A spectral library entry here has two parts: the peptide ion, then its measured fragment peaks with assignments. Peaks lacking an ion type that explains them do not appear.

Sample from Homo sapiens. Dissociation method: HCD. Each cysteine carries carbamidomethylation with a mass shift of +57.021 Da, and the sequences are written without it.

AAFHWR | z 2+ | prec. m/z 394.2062
716.370:21 (y5)
645.333:84 (y4)
628.306:6 (y4-NH3)
498.263:100 (y3)
481.236:8 (y3-NH3)
471.219:4 (internal-FHW)
427.214:4 (b4)
399.218:6 (a4)
361.202:79 (y2)
358.689:37 (y5++)
356.176:4 (internal-AFH)
344.175:9 (y2-NH3)
323.170:60 (y4++)
285.138:22 (internal-FH)
257.142:8 (internal-FH-CO)
219.115:2 (internal-AF)
191.120:12 (internal-AF-CO)
175.121:29 (y1)
159.093:3 (Imm-W)
158.094:2 (y1-NH3)
143.083:17 (b2)
120.082:68 (Imm-F)
115.088:30 (a2)
110.073:26 (Imm-H)
Match confidence: high, 99%

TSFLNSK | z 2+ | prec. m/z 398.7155
695.374:38 (y6)
677.364:6 (y6-H2O)
608.342:100 (y5)
591.317:7 (y5-NH3)
590.332:7 (y5-H2O)
461.273:66 (y4)
444.246:8 (y4-NH3)
375.203:8 (internal-FLN)
348.189:64 (y3)
331.161:27 (y3-NH3)
330.179:10 (y3-H2O)
318.145:11 (b3-H2O)
261.160:16 (internal-FL)
235.109:8 (internal-SF)
234.146:38 (y2)
233.165:20 (internal-FL-CO)
228.134:6 (internal-LN)
216.135:13 (y2-H2O)
207.113:20 (internal-SF-CO)
202.083:9 (internal-NS)
189.088:36 (b2)
171.077:9 (b2-H2O)
161.092:79 (a2)
147.113:12 (y1)
130.087:6 (y1-NH3)
129.103:16 (y1-H2O)
120.081:55 (Imm-F)
Match confidence: high, 99%

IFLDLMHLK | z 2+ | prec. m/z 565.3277
1016.563:29 (y8)
869.493:80 (y7)
851.482:3 (y7-H2O)
756.408:46 (y6)
739.379:1 (y6-NH3)
641.382:28 (y5)
528.297:13 (y4)
508.785:5 (y8++)
497.219:8 (internal-DLMH)
495.275:4 (internal-LMHL)
489.272:3 (b4)
435.251:4 (y7++)
397.257:23 (y3)
382.193:8 (internal-LMH)
376.188:6 (internal-FLD)
342.203:3 (internal-LDL)
269.108:3 (internal-MH)
261.160:48 (b2)
260.198:6 (y2)
251.151:13 (internal-HL)
233.165:100 (a2)
229.120:2 (internal-LD)
223.156:3 (internal-HL-CO)
201.124:1 (internal-LD-CO)
147.114:5 (y1)
130.087:2 (y1-NH3)
129.103:3 (y1-H2O)
120.081:55 (Imm-F)
110.072:9 (Imm-H)
Match confidence: high, 99%